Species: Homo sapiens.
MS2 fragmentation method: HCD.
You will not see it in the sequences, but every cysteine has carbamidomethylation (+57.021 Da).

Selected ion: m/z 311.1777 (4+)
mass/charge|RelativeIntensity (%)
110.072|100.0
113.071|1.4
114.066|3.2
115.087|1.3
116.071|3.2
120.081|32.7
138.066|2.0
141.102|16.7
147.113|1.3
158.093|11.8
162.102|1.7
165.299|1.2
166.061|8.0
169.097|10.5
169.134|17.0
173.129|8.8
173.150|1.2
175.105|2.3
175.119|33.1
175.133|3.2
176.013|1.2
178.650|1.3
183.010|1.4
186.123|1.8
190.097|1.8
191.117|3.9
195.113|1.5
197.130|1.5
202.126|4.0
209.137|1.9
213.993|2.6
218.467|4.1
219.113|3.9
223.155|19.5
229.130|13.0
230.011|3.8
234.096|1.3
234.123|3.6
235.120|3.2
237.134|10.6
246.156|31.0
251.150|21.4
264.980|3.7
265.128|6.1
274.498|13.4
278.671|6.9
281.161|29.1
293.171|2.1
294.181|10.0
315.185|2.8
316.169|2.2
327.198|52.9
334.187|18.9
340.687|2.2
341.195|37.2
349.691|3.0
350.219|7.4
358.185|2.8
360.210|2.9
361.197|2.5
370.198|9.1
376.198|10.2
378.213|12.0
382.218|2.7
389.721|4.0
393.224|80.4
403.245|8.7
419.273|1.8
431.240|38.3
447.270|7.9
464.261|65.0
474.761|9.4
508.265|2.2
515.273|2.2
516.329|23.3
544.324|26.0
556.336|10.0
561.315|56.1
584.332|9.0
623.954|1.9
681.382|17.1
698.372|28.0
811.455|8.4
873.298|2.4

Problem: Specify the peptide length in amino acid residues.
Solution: 11 residues in total.

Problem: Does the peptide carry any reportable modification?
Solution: No, nothing to report.

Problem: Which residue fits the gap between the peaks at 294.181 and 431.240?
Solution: The observed gap, 137.059, agrees with the residue mass of histidine (H), 137.059.

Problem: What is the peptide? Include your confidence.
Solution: PPVHIHPAFAR [99%]

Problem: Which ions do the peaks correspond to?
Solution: 175.119 = y1, 246.156 = y2, 393.224 = y3, 464.261 = y4, 561.315 = y5, 281.161 = y5++, 698.372 = y6, 349.691 = y6++, 811.455 = y7, 474.761 = y8++, 382.218 = y10+++, 195.113 = b2, 294.181 = b3, 431.240 = b4, 544.324 = b5, 681.382 = b6, 341.195 = b6++, 389.721 = b7++, 158.093 = y1-NH3, 229.130 = y2-NH3, 376.198 = y3-NH3, 403.245 = a4, 516.329 = a5, 141.102 = PA-CO internal, 169.097 = PA internal, 169.134 = PV-CO internal, 191.117 = AF-CO internal, 197.130 = PV internal, 219.113 = AF internal, 223.155 = HI-CO internal, 235.120 = HP internal, 237.134 = VH internal, 251.150 = HI internal, 334.187 = PVH internal, 350.219 = VHI internal, 447.270 = PVHI internal, 584.332 = PVHIH internal, 110.072 = imm. H, 120.081 = imm. F